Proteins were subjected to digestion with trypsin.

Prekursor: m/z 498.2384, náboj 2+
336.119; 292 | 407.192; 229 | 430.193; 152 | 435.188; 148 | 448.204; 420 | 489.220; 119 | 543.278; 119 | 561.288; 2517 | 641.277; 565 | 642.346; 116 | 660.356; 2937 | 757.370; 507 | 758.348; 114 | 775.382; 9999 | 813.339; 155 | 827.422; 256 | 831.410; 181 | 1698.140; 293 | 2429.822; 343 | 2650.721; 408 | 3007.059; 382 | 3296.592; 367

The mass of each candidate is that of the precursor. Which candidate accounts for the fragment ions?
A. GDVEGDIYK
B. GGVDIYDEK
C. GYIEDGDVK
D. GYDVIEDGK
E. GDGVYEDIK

Answer D: GYDVIEDGK. Tally of matched b and y ions: 0 for A, 0 for B, 1 for C, 6 for D and 0 for E.

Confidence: 99%
Ion assignments:
| m/z | ion |
|---|---|
| 336.12 | b3 |
| 407.19 | a4 |
| 430.19 | y4-H2O |
| 435.19 | b4 |
| 448.20 | y4 |
| 543.28 | y5-H2O |
| 561.29 | y5 |
| 642.35 | y6-H2O |
| 660.36 | y6 |
| 757.37 | y7-H2O |
| 775.38 | y7 |